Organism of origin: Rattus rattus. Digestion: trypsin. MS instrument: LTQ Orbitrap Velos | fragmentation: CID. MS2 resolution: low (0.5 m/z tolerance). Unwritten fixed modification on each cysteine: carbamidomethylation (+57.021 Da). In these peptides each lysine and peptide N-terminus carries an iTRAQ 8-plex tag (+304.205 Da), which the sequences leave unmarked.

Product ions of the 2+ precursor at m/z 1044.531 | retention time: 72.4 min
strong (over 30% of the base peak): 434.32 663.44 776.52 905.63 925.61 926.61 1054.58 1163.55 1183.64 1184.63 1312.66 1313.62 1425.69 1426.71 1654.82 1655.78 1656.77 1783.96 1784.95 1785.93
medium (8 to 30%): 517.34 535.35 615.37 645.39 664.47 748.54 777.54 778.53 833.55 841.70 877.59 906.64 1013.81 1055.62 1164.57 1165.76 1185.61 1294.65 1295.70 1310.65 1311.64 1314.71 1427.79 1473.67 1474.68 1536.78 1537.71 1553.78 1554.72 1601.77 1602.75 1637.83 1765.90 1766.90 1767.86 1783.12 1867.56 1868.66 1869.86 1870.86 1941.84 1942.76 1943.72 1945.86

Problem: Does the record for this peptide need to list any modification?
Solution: No, none to report.

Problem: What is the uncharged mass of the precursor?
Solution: The neutral mass is 2087.047 Da, from (m/z − 1.00728) × 2.

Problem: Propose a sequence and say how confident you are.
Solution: {"ETQLEEEFYQQALR": "confident"}

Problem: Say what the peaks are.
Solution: 615.37 y5, 778.53 y6 +Y, 925.61 y7 +F, 1054.58 y8 +E, 1183.64 y9 +E, 1312.66 y10 +E, 1425.69 y11 +L, 1553.78 y12 +Q, 1654.82 y13 +T, 434.32 b1 +E, 535.35 b2 +T, 663.44 b3 +Q, 776.52 b4 +L, 905.63 b5 +E, 1163.55 b7 +EE, 1310.65 b8 +F, 1473.67 b9 +Y, 1601.77 b10 +Q, 1294.65 y10-H2O, 1536.78 y12-NH3, 1637.83 y13-NH3, 517.34 b2-H2O, 645.39 b3-H2O, 748.54 a4, 877.59 a5, 664.47 b3 isotope, 906.64 b5 isotope, 926.61 y7 isotope, 1055.62 y8 isotope, 1164.57 b7 isotope, 1184.63 y9 isotope, 1295.70 y10-H2O isotope, 1311.64 b8 isotope, 1313.62 y10 isotope, 1426.71 y11 isotope, 1474.68 b9 isotope, 1537.71 y12-NH3 isotope, 1554.72 y12 isotope, 1602.75 b10 isotope, 1655.78 y13 isotope

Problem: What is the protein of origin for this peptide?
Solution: Serine--tRNA ligase, mitochondrial (Sars2, D3ZM09, Rattus norvegicus), residues 156 to 169.

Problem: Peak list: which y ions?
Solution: y5, y6, y7, y8, y9, y10, y11, y12 and y13.

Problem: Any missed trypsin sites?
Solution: The peptide contains none.